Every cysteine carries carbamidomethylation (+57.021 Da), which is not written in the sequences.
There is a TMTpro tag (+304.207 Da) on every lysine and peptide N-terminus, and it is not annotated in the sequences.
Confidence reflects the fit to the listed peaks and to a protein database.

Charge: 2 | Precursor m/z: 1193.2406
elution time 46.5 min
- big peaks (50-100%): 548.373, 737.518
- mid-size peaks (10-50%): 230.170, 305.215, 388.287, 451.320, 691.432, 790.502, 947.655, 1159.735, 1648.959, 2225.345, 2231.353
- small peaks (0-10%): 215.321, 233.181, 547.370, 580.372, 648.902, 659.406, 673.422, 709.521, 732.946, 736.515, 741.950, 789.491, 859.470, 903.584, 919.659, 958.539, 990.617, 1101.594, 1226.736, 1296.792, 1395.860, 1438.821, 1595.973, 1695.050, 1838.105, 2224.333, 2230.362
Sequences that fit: {"KPLPDHVSIVE[Methyl]PK": "90%"}
Modified residues: methylation on E11 | Monoisotopic mass: 2384.4613 Da | Intensity explained: 78% | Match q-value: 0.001 | Source protein: Small ribosomal subunit protein uS3 (RPS3, P23396) | Position in protein: 202-214 | Precursor neutral mass: 2384.467 Da | Order not fixed by the main ion series: P2-L3, P4-D5
What each peak is:
451.320  y(1)
548.373  y(2)
691.432  y(3)
790.502  y(4)
903.584  y(5)
990.617  y(6)
1226.736  y(8)
1438.821  y(10)
1648.959  y(12)
737.518  b(1)
947.655  b(3)
1159.735  b(5)
1296.792  b(6)
648.902  b(6)(2+)
1395.860  b(7)
741.950  b(8)(2+)
1595.973  b(9)
1695.050  b(10)
1838.105  b(11)
673.422  y(3)-18
732.946  b(8)-18(2+)
789.491  b(9)-18(2+)
709.521  a(1)
919.659  a(3)
305.215  intact tag

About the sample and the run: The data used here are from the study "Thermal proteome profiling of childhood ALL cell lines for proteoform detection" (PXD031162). organism=Homo sapiens. Cleaved with trypsin. MS instrument: Q Exactive HF | fragmentation: HCD.